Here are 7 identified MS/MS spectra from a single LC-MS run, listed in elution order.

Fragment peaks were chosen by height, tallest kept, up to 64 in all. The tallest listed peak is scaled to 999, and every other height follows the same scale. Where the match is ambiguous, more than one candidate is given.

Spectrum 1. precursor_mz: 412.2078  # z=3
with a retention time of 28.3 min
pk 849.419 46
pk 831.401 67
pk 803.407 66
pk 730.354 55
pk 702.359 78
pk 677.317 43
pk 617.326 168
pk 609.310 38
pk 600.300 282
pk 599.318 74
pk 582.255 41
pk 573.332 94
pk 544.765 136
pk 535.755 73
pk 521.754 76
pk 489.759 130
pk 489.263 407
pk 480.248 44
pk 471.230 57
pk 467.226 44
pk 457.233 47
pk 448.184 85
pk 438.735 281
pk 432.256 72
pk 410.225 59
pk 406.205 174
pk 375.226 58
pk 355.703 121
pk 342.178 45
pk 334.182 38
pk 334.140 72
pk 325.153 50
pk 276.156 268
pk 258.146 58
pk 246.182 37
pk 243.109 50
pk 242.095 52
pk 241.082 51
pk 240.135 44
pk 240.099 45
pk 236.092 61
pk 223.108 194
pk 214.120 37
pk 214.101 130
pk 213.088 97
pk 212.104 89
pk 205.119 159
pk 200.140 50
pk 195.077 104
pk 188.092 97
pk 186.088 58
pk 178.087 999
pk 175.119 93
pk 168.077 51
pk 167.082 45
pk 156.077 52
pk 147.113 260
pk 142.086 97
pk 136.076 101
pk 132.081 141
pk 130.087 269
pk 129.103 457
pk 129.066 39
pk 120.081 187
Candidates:
  QETGLRLC[+58.0055]EK, probability 90%
Peak identities:
pk 849.419 46 "?"
pk 831.401 67 "?"
pk 803.407 66 "?"
pk 730.354 55 "?"
pk 702.359 78 "?"
pk 677.317 43 "?"
pk 617.326 168 "?"
pk 609.310 38 "?"
pk 600.300 282 "?"
pk 599.318 74 "?"
pk 582.255 41 "?"
pk 573.332 94 "?"
pk 544.765 136 "b9^2+"
pk 535.755 73 "b9-H2O^2+"
pk 521.754 76 "?"
pk 489.759 130 "y8^2+ M+1"
pk 489.263 407 "y8^2+"
pk 480.248 44 "?"
pk 471.230 57 "b8-H2O^2+"
pk 467.226 44 "?"
pk 457.233 47 "?"
pk 448.184 85 "?"
pk 438.735 281 "y7^2+"
pk 432.256 72 "?"
pk 410.225 59 "y6^2+"
pk 406.205 174 "precursor-H2O^3+"
pk 375.226 58 "?"
pk 355.703 121 "?"
pk 342.178 45 "?"
pk 334.182 38 "b6-H2O^2+"
pk 334.140 72 "?"
pk 325.153 50 "?"
pk 276.156 268 "y2"
pk 258.146 58 "y2-H2O"
pk 246.182 37 "?"
pk 243.109 50 "?"
pk 242.095 52 "?"
pk 241.082 51 "b2-NH3"
pk 240.135 44 "?"
pk 240.099 45 "b2-H2O"
pk 236.092 61 "?"
pk 223.108 194 "?"
pk 214.120 37 "?"
pk 214.101 130 "?"
pk 213.088 97 "?"
pk 212.104 89 "?"
pk 205.119 159 "?"
pk 200.140 50 "?"
pk 195.077 104 "?"
pk 188.092 97 "?"
pk 186.088 58 "?"
pk 178.087 999 "?"
pk 175.119 93 "?"
pk 168.077 51 "?"
pk 167.082 45 "?"
pk 156.077 52 "?"
pk 147.113 260 "y1"
pk 142.086 97 "?"
pk 136.076 101 "?"
pk 132.081 141 "?"
pk 130.087 269 "y1-NH3"
pk 129.103 457 "y1-H2O"
pk 129.066 39 "?"
pk 120.081 187 "?"

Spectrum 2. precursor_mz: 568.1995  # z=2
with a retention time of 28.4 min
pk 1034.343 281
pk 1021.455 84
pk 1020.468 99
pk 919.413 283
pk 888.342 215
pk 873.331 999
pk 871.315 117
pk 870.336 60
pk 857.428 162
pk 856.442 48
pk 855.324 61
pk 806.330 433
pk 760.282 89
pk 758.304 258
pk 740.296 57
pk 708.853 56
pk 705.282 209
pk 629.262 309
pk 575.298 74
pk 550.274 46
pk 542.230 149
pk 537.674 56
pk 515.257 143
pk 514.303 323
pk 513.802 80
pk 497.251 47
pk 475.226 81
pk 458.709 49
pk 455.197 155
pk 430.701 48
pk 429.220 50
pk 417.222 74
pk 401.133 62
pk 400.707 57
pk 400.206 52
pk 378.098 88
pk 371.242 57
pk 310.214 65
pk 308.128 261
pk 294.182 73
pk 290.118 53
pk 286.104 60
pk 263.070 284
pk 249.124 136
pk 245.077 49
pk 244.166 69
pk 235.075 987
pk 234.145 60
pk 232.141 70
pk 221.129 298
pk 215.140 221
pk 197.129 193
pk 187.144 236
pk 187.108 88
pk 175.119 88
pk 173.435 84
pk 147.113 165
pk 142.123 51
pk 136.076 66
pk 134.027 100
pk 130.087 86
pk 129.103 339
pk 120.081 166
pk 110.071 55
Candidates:
  TC[+58.0055]DESSFC[+58.0055]K, probability 90%
Peak identities:
pk 1034.343 281 "y8"
pk 1021.455 84 "?"
pk 1020.468 99 "?"
pk 919.413 283 "?"
pk 888.342 215 "?"
pk 873.331 999 "y7"
pk 871.315 117 "?"
pk 870.336 60 "?"
pk 857.428 162 "?"
pk 856.442 48 "?"
pk 855.324 61 "y7-H2O"
pk 806.330 433 "?"
pk 760.282 89 "?"
pk 758.304 258 "y6"
pk 740.296 57 "y6-H2O"
pk 708.853 56 "?"
pk 705.282 209 "?"
pk 629.262 309 "y5"
pk 575.298 74 "?"
pk 550.274 46 "?"
pk 542.230 149 "y4"
pk 537.674 56 "?"
pk 515.257 143 "?"
pk 514.303 323 "?"
pk 513.802 80 "?"
pk 497.251 47 "?"
pk 475.226 81 "?"
pk 458.709 49 "?"
pk 455.197 155 "y3"
pk 430.701 48 "?"
pk 429.220 50 "?"
pk 417.222 74 "?"
pk 401.133 62 "?"
pk 400.707 57 "?"
pk 400.206 52 "?"
pk 378.098 88 "b3"
pk 371.242 57 "?"
pk 310.214 65 "?"
pk 308.128 261 "y2"
pk 294.182 73 "?"
pk 290.118 53 "y2-H2O"
pk 286.104 60 "?"
pk 263.070 284 "b2"
pk 249.124 136 "?"
pk 245.077 49 "int(DE)"
pk 244.166 69 "?"
pk 235.075 987 "a2"
pk 234.145 60 "?"
pk 232.141 70 "?"
pk 221.129 298 "?"
pk 215.140 221 "?"
pk 197.129 193 "?"
pk 187.144 236 "?"
pk 187.108 88 "?"
pk 175.119 88 "?"
pk 173.435 84 "?"
pk 147.113 165 "y1"
pk 142.123 51 "?"
pk 136.076 66 "?"
pk 134.027 100 "?"
pk 130.087 86 "y1-NH3"
pk 129.103 339 "y1-H2O"
pk 120.081 166 "imm(F)"
pk 110.071 55 "?"

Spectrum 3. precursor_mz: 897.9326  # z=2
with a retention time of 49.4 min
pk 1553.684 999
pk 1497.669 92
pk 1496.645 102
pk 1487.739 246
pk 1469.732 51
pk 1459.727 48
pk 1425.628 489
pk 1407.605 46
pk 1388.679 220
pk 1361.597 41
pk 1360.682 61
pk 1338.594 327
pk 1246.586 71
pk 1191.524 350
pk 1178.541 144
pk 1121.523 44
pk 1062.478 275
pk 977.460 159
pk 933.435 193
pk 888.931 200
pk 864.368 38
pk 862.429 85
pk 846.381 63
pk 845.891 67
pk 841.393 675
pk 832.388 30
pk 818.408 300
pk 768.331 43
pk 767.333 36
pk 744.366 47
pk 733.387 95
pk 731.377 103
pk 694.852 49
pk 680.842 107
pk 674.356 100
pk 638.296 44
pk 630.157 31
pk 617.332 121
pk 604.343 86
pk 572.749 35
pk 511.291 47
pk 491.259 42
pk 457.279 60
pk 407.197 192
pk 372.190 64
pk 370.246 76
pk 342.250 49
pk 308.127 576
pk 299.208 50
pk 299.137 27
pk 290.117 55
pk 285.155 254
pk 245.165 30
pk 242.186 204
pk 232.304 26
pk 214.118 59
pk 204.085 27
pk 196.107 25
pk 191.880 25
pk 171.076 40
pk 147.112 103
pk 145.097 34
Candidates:
  IKGASFEEDSGGPLVC[+58.0055]K, probability 90%
Peak identities:
pk 1553.684 999 "y15"
pk 1497.669 92 "y14 M+1"
pk 1496.645 102 "y14"
pk 1487.739 246 "b15"
pk 1469.732 51 "b15-H2O"
pk 1459.727 48 "a15"
pk 1425.628 489 "y13"
pk 1407.605 46 "y13-H2O"
pk 1388.679 220 "b14"
pk 1361.597 41 "?"
pk 1360.682 61 "a14"
pk 1338.594 327 "y12"
pk 1246.586 71 "?"
pk 1191.524 350 "y11"
pk 1178.541 144 "b12"
pk 1121.523 44 "b11"
pk 1062.478 275 "y10"
pk 977.460 159 "b9"
pk 933.435 193 "y9"
pk 888.931 200 "precursor-H2O^2+"
pk 864.368 38 "?"
pk 862.429 85 "b8"
pk 846.381 63 "?"
pk 845.891 67 "?"
pk 841.393 675 "y16^2+"
pk 832.388 30 "y16-H2O^2+"
pk 818.408 300 "y8"
pk 768.331 43 "y15-H2O^2+"
pk 767.333 36 "?"
pk 744.366 47 "b15^2+"
pk 733.387 95 "b7"
pk 731.377 103 "y7"
pk 694.852 49 "?"
pk 680.842 107 "?"
pk 674.356 100 "y6"
pk 638.296 44 "b13^2+"
pk 630.157 31 "?"
pk 617.332 121 "y5"
pk 604.343 86 "b6"
pk 572.749 35 "?"
pk 511.291 47 "?"
pk 491.259 42 "?"
pk 457.279 60 "b5"
pk 407.197 192 "y3"
pk 372.190 64 "?"
pk 370.246 76 "b4"
pk 342.250 49 "a4"
pk 308.127 576 "y2"
pk 299.208 50 "b3"
pk 299.137 27 "int(SGGP)"
pk 290.117 55 "y2-H2O"
pk 285.155 254 "?"
pk 245.165 30 "?"
pk 242.186 204 "b2"
pk 232.304 26 "?"
pk 214.118 59 "?"
pk 204.085 27 "?"
pk 196.107 25 "?"
pk 191.880 25 "?"
pk 171.076 40 "?"
pk 147.112 103 "y1"
pk 145.097 34 "?"

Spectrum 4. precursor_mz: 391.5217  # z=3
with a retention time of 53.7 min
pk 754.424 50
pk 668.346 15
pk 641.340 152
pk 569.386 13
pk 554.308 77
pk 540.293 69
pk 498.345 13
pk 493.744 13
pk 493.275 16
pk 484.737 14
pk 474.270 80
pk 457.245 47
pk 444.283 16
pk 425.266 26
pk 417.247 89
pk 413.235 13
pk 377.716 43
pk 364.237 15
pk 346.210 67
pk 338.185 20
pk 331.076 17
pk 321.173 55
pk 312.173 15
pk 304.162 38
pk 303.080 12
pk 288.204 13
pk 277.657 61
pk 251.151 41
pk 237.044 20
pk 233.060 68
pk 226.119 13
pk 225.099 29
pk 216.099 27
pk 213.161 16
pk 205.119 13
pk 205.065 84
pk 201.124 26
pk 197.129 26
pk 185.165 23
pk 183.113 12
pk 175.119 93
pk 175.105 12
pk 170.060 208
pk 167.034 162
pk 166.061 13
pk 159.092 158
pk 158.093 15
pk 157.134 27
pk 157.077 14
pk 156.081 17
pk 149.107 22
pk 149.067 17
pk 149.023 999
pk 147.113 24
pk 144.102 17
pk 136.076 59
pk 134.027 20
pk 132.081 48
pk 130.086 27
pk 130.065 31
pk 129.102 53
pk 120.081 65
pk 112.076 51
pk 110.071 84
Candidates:
  WC[+58.0055]ALSHLER, probability 90%
Peak identities:
pk 754.424 50 "y6"
pk 668.346 15 "?"
pk 641.340 152 "y5"
pk 569.386 13 "?"
pk 554.308 77 "y4"
pk 540.293 69 "?"
pk 498.345 13 "?"
pk 493.744 13 "y8^2+"
pk 493.275 16 "?"
pk 484.737 14 "y8-H2O^2+"
pk 474.270 80 "?"
pk 457.245 47 "?"
pk 444.283 16 "?"
pk 425.266 26 "?"
pk 417.247 89 "y3"
pk 413.235 13 "y7^2+"
pk 377.716 43 "y6^2+"
pk 364.237 15 "?"
pk 346.210 67 "?"
pk 338.185 20 "int(LSH)"
pk 331.076 17 "?"
pk 321.173 55 "y5^2+"
pk 312.173 15 "?"
pk 304.162 38 "y2"
pk 303.080 12 "?"
pk 288.204 13 "?"
pk 277.657 61 "y4^2+"
pk 251.151 41 "?"
pk 237.044 20 "?"
pk 233.060 68 "?"
pk 226.119 13 "?"
pk 225.099 29 "?"
pk 216.099 27 "?"
pk 213.161 16 "?"
pk 205.119 13 "?"
pk 205.065 84 "?"
pk 201.124 26 "?"
pk 197.129 26 "?"
pk 185.165 23 "?"
pk 183.113 12 "?"
pk 175.119 93 "y1"
pk 175.105 12 "?"
pk 170.060 208 "?"
pk 167.034 162 "?"
pk 166.061 13 "?"
pk 159.092 158 "imm(W)"
pk 158.093 15 "y1-NH3"
pk 157.134 27 "?"
pk 157.077 14 "?"
pk 156.081 17 "?"
pk 149.107 22 "?"
pk 149.067 17 "?"
pk 149.023 999 "?"
pk 147.113 24 "?"
pk 144.102 17 "?"
pk 136.076 59 "?"
pk 134.027 20 "?"
pk 132.081 48 "?"
pk 130.086 27 "?"
pk 130.065 31 "?"
pk 129.102 53 "?"
pk 120.081 65 "?"
pk 112.076 51 "?"
pk 110.071 84 "imm(H)"

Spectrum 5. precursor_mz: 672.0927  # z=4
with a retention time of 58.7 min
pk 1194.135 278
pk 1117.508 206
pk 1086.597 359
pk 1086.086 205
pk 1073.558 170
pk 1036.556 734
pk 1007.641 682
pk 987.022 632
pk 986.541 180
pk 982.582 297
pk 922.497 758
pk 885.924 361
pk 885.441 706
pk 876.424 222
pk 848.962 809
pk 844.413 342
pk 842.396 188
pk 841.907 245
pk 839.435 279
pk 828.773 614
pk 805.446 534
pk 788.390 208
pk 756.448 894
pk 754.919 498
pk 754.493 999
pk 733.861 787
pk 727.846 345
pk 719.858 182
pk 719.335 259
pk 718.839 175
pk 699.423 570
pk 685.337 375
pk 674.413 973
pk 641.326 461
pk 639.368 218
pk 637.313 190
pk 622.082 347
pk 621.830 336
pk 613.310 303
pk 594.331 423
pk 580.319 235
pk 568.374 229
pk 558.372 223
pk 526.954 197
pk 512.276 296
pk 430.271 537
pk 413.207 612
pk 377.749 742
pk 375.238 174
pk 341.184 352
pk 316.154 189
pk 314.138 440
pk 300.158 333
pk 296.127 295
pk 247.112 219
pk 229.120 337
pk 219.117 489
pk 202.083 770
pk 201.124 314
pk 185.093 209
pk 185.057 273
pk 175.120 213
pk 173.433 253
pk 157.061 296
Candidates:
  SNPSEVVEFSTC[+58.0055]PDKPGVPVKPSVK, probability 90%
Peak identities:
pk 1194.135 278 "y22^2+"
pk 1117.508 206 "?"
pk 1086.597 359 "y20^2+ M+1"
pk 1086.086 205 "y20^2+"
pk 1073.558 170 "?"
pk 1036.556 734 "y19^2+"
pk 1007.641 682 "y10"
pk 987.022 632 "y18^2+"
pk 986.541 180 "?"
pk 982.582 297 "?"
pk 922.497 758 "y17^2+"
pk 885.924 361 "?"
pk 885.441 706 "?"
pk 876.424 222 "?"
pk 848.962 809 "y16^2+"
pk 844.413 342 "?"
pk 842.396 188 "b8"
pk 841.907 245 "?"
pk 839.435 279 "?"
pk 828.773 614 "y23^3+"
pk 805.446 534 "y15^2+"
pk 788.390 208 "?"
pk 756.448 894 "?"
pk 754.919 498 "y14^2+"
pk 754.493 999 "y7"
pk 733.861 787 "?"
pk 727.846 345 "?"
pk 719.858 182 "?"
pk 719.335 259 "?"
pk 718.839 175 "?"
pk 699.423 570 "?"
pk 685.337 375 "?"
pk 674.413 973 "y13^2+"
pk 641.326 461 "int(PSEVVE)"
pk 639.368 218 "?"
pk 637.313 190 "?"
pk 622.082 347 "y23^4+ M+1"
pk 621.830 336 "y23^4+"
pk 613.310 303 "?"
pk 594.331 423 "int(PDKPGV)"
pk 580.319 235 "?"
pk 568.374 229 "y11^2+"
pk 558.372 223 "y5"
pk 526.954 197 "?"
pk 512.276 296 "int(PSEVV)"
pk 430.271 537 "y4"
pk 413.207 612 "int(PSEV)"
pk 377.749 742 "y7^2+"
pk 375.238 174 "?"
pk 341.184 352 "int(PDK)"
pk 316.154 189 "int(SEV)"
pk 314.138 440 "int(PSE)"
pk 300.158 333 "?"
pk 296.127 295 "int(PSE-H2O)"
pk 247.112 219 "?"
pk 229.120 337 "int(EV)"
pk 219.117 489 "?"
pk 202.083 770 "b2"
pk 201.124 314 "int(EV-CO)"
pk 185.093 209 "int(PS)"
pk 185.057 273 "b2-NH3"
pk 175.120 213 "?"
pk 173.433 253 "?"
pk 157.061 296 "?"

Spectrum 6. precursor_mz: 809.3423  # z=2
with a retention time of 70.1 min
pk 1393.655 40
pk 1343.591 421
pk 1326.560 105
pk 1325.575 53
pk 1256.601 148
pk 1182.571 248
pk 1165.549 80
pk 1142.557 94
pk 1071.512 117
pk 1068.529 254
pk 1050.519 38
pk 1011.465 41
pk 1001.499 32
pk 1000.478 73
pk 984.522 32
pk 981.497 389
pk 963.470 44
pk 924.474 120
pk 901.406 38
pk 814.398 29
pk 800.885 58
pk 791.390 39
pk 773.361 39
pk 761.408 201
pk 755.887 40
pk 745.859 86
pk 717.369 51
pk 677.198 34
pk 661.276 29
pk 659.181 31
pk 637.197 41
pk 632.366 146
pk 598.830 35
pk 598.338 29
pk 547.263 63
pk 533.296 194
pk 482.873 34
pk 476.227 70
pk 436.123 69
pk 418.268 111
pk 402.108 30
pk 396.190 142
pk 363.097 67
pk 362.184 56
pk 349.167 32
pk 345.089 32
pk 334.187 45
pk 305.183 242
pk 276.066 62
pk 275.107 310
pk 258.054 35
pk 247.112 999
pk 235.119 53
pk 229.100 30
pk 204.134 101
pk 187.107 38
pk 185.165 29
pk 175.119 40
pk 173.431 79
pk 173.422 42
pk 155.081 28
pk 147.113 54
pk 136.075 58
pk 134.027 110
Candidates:
  C[+58.0055]IC[+58.0055]NSGYEVDITGK, probability 90%
Peak identities:
pk 1393.655 40 "?"
pk 1343.591 421 "y12"
pk 1326.560 105 "y12-NH3"
pk 1325.575 53 "y12-H2O"
pk 1256.601 148 "?"
pk 1182.571 248 "y11"
pk 1165.549 80 "y11-NH3"
pk 1142.557 94 "?"
pk 1071.512 117 "?"
pk 1068.529 254 "y10"
pk 1050.519 38 "y10-H2O"
pk 1011.465 41 "?"
pk 1001.499 32 "?"
pk 1000.478 73 "?"
pk 984.522 32 "?"
pk 981.497 389 "y9"
pk 963.470 44 "?"
pk 924.474 120 "y8"
pk 901.406 38 "?"
pk 814.398 29 "?"
pk 800.885 58 "?"
pk 791.390 39 "?"
pk 773.361 39 "?"
pk 761.408 201 "y7"
pk 755.887 40 "?"
pk 745.859 86 "?"
pk 717.369 51 "?"
pk 677.198 34 "b6-NH3"
pk 661.276 29 "?"
pk 659.181 31 "?"
pk 637.197 41 "b5"
pk 632.366 146 "y6"
pk 598.830 35 "?"
pk 598.338 29 "?"
pk 547.263 63 "?"
pk 533.296 194 "y5"
pk 482.873 34 "?"
pk 476.227 70 "?"
pk 436.123 69 "b3"
pk 418.268 111 "y4"
pk 402.108 30 "?"
pk 396.190 142 "?"
pk 363.097 67 "int(C[+58.0055]NS)"
pk 362.184 56 "?"
pk 349.167 32 "?"
pk 345.089 32 "int(C[+58.0055]NS-H2O)"
pk 334.187 45 "?"
pk 305.183 242 "y3"
pk 276.066 62 "int(C[+58.0055]N)"
pk 275.107 310 "b2"
pk 258.054 35 "?"
pk 247.112 999 "a2"
pk 235.119 53 "?"
pk 229.100 30 "?"
pk 204.134 101 "y2"
pk 187.107 38 "y2-NH3"
pk 185.165 29 "?"
pk 175.119 40 "?"
pk 173.431 79 "?"
pk 173.422 42 "?"
pk 155.081 28 "?"
pk 147.113 54 "y1"
pk 136.075 58 "imm(Y)"
pk 134.027 110 "a1"

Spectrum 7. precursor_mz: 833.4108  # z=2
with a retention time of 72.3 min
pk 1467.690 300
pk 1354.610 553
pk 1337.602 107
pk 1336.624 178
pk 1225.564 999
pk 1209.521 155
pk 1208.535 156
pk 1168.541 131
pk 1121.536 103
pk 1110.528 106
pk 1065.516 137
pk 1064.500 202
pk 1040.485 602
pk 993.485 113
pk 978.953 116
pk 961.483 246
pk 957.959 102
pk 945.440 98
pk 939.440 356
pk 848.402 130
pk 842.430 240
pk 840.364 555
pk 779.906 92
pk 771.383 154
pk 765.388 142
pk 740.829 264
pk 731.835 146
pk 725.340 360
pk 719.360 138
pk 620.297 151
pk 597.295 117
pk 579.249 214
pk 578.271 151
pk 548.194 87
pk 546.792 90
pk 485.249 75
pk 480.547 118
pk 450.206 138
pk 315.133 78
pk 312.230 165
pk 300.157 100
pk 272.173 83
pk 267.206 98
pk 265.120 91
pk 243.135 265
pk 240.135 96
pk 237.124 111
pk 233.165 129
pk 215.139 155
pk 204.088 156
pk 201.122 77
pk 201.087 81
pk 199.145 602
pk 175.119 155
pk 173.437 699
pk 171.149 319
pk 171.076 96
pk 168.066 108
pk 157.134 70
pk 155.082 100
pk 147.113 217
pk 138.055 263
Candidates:
  VVIEGQTVDFQC[+58.0055]AAK, probability 90%
Peak identities:
pk 1467.690 300 "y13"
pk 1354.610 553 "y12"
pk 1337.602 107 "?"
pk 1336.624 178 "?"
pk 1225.564 999 "y11"
pk 1209.521 155 "y11-NH3 M+1"
pk 1208.535 156 "y11-NH3"
pk 1168.541 131 "y10"
pk 1121.536 103 "?"
pk 1110.528 106 "?"
pk 1065.516 137 "?"
pk 1064.500 202 "?"
pk 1040.485 602 "y9"
pk 993.485 113 "?"
pk 978.953 116 "?"
pk 961.483 246 "?"
pk 957.959 102 "?"
pk 945.440 98 "?"
pk 939.440 356 "y8"
pk 848.402 130 "?"
pk 842.430 240 "?"
pk 840.364 555 "y7"
pk 779.906 92 "?"
pk 771.383 154 "?"
pk 765.388 142 "?"
pk 740.829 264 "?"
pk 731.835 146 "?"
pk 725.340 360 "y6"
pk 719.360 138 "?"
pk 620.297 151 "?"
pk 597.295 117 "?"
pk 579.249 214 "?"
pk 578.271 151 "y5"
pk 548.194 87 "?"
pk 546.792 90 "?"
pk 485.249 75 "?"
pk 480.547 118 "?"
pk 450.206 138 "y4"
pk 315.133 78 "int(EGQ)"
pk 312.230 165 "b3"
pk 300.157 100 "int(IEG)"
pk 272.173 83 "?"
pk 267.206 98 "?"
pk 265.120 91 "?"
pk 243.135 265 "int(IE)"
pk 240.135 96 "?"
pk 237.124 111 "?"
pk 233.165 129 "?"
pk 215.139 155 "int(IE-CO)"
pk 204.088 156 "?"
pk 201.122 77 "y2-NH3"
pk 201.087 81 "?"
pk 199.145 602 "b2"
pk 175.119 155 "?"
pk 173.437 699 "?"
pk 171.149 319 "a2"
pk 171.076 96 "?"
pk 168.066 108 "?"
pk 157.134 70 "?"
pk 155.082 100 "?"
pk 147.113 217 "y1"
pk 138.055 263 "?"

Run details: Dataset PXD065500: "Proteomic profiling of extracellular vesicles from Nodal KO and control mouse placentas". Species of origin: Mus musculus. The proteins had been digested by trypsin. Note that the instrument was Orbitrap Fusion.